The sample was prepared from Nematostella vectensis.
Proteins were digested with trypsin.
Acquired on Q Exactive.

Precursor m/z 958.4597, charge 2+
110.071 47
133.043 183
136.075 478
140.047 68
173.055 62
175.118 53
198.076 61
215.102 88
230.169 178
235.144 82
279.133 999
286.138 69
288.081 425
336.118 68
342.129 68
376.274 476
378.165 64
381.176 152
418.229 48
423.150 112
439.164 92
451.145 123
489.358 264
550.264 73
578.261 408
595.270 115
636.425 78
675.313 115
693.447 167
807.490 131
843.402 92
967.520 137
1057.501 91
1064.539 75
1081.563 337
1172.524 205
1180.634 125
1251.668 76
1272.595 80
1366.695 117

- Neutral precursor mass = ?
  The neutral mass is 1914.905 Da, from (m/z − 1.00728) × 2.

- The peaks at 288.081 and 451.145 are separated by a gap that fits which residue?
  Peak-to-peak difference 163.064; matches tyrosine (Y), residue mass 163.063.

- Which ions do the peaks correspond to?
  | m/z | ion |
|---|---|
| 136.075 | imm Y |
| 376.274 | y1 |
| 288.081 | b3 |
| 1081.563 | y7 |
| 489.358 | y2 |
| 133.043 | imm C(cam) |
| 230.169 | intact tag |
| 693.447 | y4 |
| 967.520 | y6 |
| 807.490 | y5 |
| 1180.634 | y8 |
| 451.145 | b4 |
| 1366.695 | y10 |
| 423.150 | a4 |
| 215.102 | int VD |
| 636.425 | y3 |
| 1251.668 | y9 |
| 1064.539 | y7-NH3 |
| 286.138 | int VDA |
| 336.118 | int GDY |
| 378.165 | int DYV |
| 173.055 | b2 |

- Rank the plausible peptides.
  DGDYVDAVNC[Carbamidomethyl]NGFIK[TMT6plex]
Probability: 0.99

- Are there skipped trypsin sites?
  There are none.

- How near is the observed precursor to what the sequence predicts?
  The m/z calculates to 958.4565, so the error is +3.3 ppm.

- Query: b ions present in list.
  b2, b3 and b4.